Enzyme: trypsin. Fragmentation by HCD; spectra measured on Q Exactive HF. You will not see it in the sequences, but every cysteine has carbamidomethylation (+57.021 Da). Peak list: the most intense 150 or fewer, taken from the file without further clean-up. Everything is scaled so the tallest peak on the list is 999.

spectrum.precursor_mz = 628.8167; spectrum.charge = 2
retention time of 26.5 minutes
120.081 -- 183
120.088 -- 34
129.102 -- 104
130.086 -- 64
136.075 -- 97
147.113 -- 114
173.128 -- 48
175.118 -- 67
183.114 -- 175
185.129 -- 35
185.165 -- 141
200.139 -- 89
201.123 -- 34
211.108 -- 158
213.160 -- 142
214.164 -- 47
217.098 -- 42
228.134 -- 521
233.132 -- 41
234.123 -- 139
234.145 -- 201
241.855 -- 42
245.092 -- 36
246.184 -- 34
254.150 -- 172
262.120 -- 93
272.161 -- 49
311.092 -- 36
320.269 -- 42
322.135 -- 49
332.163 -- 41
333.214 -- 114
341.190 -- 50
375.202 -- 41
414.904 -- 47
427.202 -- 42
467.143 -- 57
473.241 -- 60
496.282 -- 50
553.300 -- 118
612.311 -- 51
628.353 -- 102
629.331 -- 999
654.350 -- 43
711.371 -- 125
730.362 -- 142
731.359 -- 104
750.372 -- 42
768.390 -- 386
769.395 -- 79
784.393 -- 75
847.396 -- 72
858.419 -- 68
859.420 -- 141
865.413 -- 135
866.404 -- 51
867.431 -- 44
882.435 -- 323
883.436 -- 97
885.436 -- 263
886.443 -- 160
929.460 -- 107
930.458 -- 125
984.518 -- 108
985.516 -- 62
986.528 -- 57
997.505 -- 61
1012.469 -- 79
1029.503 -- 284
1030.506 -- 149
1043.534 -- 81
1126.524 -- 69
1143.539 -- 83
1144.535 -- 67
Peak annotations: 147.113: y1; 234.145: y2; 333.214: y3; 496.282: y4; 553.300: y5; 654.350: y6; 711.371: y7; 768.390: y8; 882.435: y9; 1029.503: y10; 1143.539: y11; 228.134: b2; 375.202: b3; 129.102: y1-H2O; 130.086: y1-NH3; 750.372: y8-H2O; 865.413: y9-NH3; 1012.469: y10-NH3; 1126.524: y11-NH3; 211.108: b2-NH3; 200.139: a2; 234.123: internal-NF-CO; 262.120: internal-NF; 120.081: immonium F; 136.075: immonium Y; 769.395: y8 iso1; 883.436: y9 iso1; 1030.506: y10 iso1; 1144.535: y11 iso1
Proposed sequence: INFNGGTGYVSK
Confidence in the match: firm, 99%
Other contenders: none
Matched intensity: 48%; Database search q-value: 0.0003; Measured neutral mass: 1255.619 Da; Order taken from the database: none